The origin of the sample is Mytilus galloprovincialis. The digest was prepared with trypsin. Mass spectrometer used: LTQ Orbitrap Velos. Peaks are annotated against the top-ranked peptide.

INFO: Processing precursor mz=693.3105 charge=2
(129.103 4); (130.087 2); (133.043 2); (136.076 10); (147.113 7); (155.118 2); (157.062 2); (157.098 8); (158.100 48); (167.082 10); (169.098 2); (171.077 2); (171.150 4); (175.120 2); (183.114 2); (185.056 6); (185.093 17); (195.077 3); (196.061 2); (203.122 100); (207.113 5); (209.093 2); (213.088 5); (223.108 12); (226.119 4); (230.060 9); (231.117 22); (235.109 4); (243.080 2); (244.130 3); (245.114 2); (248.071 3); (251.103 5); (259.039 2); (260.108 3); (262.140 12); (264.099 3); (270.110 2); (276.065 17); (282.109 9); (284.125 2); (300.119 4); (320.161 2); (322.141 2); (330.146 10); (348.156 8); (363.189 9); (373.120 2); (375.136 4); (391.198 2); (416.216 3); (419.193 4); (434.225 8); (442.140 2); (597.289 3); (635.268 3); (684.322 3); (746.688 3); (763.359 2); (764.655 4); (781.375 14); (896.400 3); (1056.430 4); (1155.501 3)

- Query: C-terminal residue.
  It is lysine (K).

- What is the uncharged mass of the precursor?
  1384.606 Da, i.e. (m/z − 1.00728) × 2.

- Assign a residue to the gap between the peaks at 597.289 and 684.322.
  The two peaks differ by 87.033; this matches serine (S), residue mass 87.032.

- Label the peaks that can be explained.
  129.10 (y1-H2O), 130.09 (y1-NH3), 133.04 (immonium C(cam)), 136.08 (immonium Y), 147.11 (y1), 157.10 (int PS-CO), 167.08 (int PS-H2O), 185.09 (int PS), 203.12 (a2), 207.11 (int YA-CO), 213.09 (int DP), 223.11 (int SY-CO), 231.12 (b2), 235.11 (int YA), 244.13 (y2-H2O), 245.11 (y2-NH3), 248.07 (int C[Carbamidomethyl]D-CO), 251.10 (int SY), 260.11 (int VC[Carbamidomethyl]), 262.14 (y2), 276.07 (int C[Carbamidomethyl]D), 282.11 (int DPS-H2O), 300.12 (int DPS), 322.14 (int SYA), 330.15 (int PSY-H2O), 348.16 (int PSY), 363.19 (y3), 373.12 (int C[Carbamidomethyl]DP), 375.14 (int VC[Carbamidomethyl]D), 416.22 (y4-H2O), 419.19 (int PSYA), 434.23 (y4), 597.29 (y5), 635.27 (int PSYATD), 684.32 (y6), 763.36 (y7-H2O), 781.38 (y7), 896.40 (y8), 1056.43 (y9), 1155.50 (y10)

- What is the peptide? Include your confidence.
  MVVC[Carbamidomethyl]DPSYATDK
Conf.: confident